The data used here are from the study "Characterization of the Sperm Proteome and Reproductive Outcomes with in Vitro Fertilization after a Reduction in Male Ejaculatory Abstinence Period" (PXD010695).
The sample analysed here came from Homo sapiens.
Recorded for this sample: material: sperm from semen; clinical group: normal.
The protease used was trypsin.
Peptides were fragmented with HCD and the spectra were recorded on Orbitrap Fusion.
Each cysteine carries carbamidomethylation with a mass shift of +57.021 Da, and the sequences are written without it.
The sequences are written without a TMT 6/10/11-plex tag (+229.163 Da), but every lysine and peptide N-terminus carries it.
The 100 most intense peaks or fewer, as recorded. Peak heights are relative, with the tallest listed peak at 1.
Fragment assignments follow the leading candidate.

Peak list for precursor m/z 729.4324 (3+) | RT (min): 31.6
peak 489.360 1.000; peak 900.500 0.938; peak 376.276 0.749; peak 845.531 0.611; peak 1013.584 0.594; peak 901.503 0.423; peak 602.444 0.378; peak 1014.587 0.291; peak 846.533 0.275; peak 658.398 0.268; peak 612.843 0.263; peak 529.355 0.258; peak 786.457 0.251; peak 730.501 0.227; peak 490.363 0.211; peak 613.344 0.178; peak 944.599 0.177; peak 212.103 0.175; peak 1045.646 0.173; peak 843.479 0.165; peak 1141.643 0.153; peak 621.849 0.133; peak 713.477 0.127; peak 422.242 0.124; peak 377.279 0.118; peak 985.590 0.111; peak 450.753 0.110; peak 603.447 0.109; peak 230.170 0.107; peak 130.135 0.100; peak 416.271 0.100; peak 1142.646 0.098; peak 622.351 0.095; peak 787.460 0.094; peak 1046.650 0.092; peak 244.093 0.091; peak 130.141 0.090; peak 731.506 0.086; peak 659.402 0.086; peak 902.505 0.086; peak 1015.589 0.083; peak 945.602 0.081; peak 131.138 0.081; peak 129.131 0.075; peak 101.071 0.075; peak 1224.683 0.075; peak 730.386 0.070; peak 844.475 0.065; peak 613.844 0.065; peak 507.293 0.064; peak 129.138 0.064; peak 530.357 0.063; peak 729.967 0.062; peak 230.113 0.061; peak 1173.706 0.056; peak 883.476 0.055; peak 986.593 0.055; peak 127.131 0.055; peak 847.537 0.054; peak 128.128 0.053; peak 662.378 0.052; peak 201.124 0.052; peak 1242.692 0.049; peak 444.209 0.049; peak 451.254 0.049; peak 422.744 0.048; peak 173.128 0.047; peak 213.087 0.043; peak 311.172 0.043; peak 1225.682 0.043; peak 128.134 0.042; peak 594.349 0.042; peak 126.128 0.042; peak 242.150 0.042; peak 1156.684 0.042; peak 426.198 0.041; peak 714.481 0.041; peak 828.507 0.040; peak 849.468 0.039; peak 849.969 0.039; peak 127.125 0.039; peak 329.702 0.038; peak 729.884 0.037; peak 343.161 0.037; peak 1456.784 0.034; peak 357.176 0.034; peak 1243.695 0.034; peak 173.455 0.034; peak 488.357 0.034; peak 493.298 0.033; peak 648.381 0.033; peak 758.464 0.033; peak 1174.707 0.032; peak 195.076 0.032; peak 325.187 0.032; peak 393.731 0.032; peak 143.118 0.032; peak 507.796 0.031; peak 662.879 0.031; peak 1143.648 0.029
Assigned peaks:
101.071: imm(Q)
126.128: tag reporter
127.125: tag reporter
127.131: tag reporter
128.128: tag reporter
128.134: tag reporter
129.131: tag reporter
129.138: tag reporter
130.135: tag reporter
130.141: tag reporter
131.138: tag reporter
173.128: internal TV-28
201.124: internal TV
212.103: internal QT-18
230.113: internal QT
230.170: tag ion
242.150: internal IQ
244.093: internal DQ
343.161: internal VDQ
357.176: internal DQL
376.276: y1
377.279: y1 13C
416.271: b2
444.209: internal QTVD
489.360: y2
490.363: y2 13C
529.355: b3
530.357: b3 13C
602.444: y3
603.447: y3 13C
658.398: b4
659.402: b4 13C
713.477: y4-17
714.481: y4-17 13C
758.464: a5
786.457: b5
787.460: b5 13C
828.507: y5-17
843.479: b6
844.475: b6 13C
845.531: y5
846.533: y5 13C
847.537: y5 13C2
883.476: b7-17
900.500: b7
901.503: b7 13C
902.505: b7 13C2
944.599: y6
945.602: y6 13C
985.590: a8
986.593: a8 13C
1013.584: b8
1014.587: b8 13C
1015.589: b8 13C2
1045.646: y7
1046.650: y7 13C
1141.643: b9
1142.646: b9 13C
1143.648: b9 13C2
1156.684: y8-17
1173.706: y8
1174.707: y8 13C
1224.683: b10-18
1225.682: b10-18 13C
1242.692: b10
1243.695: b10 13C
1456.784: b12
Putative peptide: SVIEQGGIQTVDQLIK
How sure: 99%
Chemical formula: C91[13C]8H170N22[15N]2O30; Monoisotopic mass: 2185.2724 Da; Share of listed intensity explained: 82%; Cleavages seen: 14 of 15; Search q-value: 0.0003; Protein: Programmed cell death 6-interacting protein (PDCD6IP, Q8WUM4); Residues: 423-438